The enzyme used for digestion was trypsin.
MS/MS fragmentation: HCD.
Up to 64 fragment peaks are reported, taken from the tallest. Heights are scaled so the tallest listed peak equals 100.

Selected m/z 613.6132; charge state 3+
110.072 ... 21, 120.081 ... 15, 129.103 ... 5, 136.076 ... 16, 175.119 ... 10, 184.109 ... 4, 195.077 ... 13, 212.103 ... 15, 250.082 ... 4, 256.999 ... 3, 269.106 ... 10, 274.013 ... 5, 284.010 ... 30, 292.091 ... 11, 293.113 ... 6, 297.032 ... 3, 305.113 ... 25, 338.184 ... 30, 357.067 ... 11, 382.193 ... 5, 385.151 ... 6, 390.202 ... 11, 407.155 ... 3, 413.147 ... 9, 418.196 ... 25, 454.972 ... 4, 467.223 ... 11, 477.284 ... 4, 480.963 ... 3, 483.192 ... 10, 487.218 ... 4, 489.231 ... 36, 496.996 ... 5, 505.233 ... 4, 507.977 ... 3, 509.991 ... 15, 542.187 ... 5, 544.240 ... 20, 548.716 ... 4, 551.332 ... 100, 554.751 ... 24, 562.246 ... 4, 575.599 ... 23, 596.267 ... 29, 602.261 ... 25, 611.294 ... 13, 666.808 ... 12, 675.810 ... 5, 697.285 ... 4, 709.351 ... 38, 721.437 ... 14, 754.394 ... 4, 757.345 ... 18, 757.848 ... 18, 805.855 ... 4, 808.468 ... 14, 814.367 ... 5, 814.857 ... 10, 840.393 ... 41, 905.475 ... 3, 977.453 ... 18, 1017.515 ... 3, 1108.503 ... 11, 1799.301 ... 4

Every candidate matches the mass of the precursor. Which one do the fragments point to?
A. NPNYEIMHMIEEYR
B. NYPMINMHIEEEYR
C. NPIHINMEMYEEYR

Option A.

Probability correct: 0.99
Marked peaks:
110.072	Imm-H
136.076	Imm-Y
175.119	y1+
184.109	a2+
195.077	b2-NH3+
212.103	b2+
269.106	MH internal
293.113	YE internal
338.184	y2+
382.193	IMH internal
407.155	NYE internal
467.223	y3+
489.231	y7++
505.233	y11+++
554.751	y8++
575.599	y13+++
596.267	y4+
611.294	y9++
666.808	y10-H2O++
675.810	y10++
709.351	y5+
757.345	y11++
757.848	y11++ isotope
805.855	y12-NH3++
814.367	y12++
840.393	y6+
977.453	y7+
1108.503	y8+